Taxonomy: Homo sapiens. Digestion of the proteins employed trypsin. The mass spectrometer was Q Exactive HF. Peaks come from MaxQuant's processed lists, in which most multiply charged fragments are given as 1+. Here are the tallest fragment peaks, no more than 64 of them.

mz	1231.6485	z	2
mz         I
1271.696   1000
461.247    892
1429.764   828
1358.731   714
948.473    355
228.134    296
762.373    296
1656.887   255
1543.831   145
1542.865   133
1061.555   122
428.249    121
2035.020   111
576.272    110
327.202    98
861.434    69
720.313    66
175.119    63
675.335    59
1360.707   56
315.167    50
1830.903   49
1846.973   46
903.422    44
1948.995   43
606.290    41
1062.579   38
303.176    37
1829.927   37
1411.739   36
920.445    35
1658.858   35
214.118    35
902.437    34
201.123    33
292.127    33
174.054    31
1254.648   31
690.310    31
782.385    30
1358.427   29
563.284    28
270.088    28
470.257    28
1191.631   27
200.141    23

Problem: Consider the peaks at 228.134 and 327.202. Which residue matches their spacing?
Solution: The gap amounts to 99.068; the matching residue is valine (V) at residue mass 99.068.

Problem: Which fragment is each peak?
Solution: {"175.119": "y1+ +R", "303.176": "y2+ +Q", "461.247": "y4+ +GT", "576.272": "y5+ +D", "675.335": "y6+ +V", "762.373": "y7+ +S", "861.434": "y8+ +V", "948.473": "y9+ +S", "1061.555": "y10+ +L", "1271.696": "y12+ +PL", "1358.731": "y13+ +S", "1429.764": "y14+ +A", "1656.887": "y16+ +NL", "1846.973": "y17+ +W(kyn)", "228.134": "b2+ +LN", "327.202": "b3+ +V", "428.249": "b4+ +T", "920.445": "b8+", "1411.739": "y14-H2O+", "1829.927": "y17-NH3+", "902.437": "b8-H2O+", "903.422": "b8-NH3+", "200.141": "a2+", "201.123": "internal VT", "214.118": "internal NV", "292.127": "internal TW(kyn)", "315.167": "internal NVT"}

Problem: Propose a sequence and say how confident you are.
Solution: LNVTSTW(kyn)NLASPLLSVSVDGTQR, probability 90%

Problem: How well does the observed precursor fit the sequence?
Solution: Against the calculated m/z of 1231.6479, the error is +0.5 ppm.